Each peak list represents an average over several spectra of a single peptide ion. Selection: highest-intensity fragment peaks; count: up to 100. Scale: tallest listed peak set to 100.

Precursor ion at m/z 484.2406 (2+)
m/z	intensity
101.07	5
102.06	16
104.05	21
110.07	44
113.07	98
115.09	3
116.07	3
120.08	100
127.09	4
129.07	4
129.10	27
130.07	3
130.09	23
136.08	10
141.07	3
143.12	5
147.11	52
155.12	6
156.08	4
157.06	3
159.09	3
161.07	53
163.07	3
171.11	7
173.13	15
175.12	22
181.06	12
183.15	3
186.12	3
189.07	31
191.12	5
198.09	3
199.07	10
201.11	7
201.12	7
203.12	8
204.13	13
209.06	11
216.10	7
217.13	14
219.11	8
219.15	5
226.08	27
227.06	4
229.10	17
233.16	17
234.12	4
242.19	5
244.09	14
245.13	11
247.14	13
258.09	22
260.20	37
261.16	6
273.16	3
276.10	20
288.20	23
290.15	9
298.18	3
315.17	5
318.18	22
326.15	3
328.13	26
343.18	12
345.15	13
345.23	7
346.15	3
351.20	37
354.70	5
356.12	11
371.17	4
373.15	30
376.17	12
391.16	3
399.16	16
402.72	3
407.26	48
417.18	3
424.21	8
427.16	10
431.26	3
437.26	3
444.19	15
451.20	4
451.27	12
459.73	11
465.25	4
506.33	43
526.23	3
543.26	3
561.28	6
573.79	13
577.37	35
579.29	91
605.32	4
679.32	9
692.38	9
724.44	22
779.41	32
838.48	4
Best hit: GMSLPMFGK
How sure: very high, 99%
Molecular formula: C43H70N10O11S2
Share of listed intensity explained: 37%
Bonds covered: 6 of 8
Protein: Allantoinase (allB, P77671)
Position in protein: 354-362
Peaks accounted for:
| m/z | ion |
|---|---|
| 104.05 | Imm-M |
| 120.08 | Imm-F |
| 129.10 | y1-18 |
| 130.09 | y1-17 |
| 147.11 | y1 |
| 161.07 | a2 |
| 186.12 | y2-18 |
| 189.07 | b2 |
| 204.13 | y2 |
| 258.09 | b3-18 |
| 276.10 | b3 |
| 290.15 | y5^2 |
| 298.18 | int(SLP) |
| 351.20 | y3 |
| 371.17 | b4-18 |
| 376.17 | int(PMF) |
| 579.29 | y5 |
| 692.38 | y6 |
| 779.41 | y7 |

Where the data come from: Species: Escherichia coli. Fragmentation type: HCD.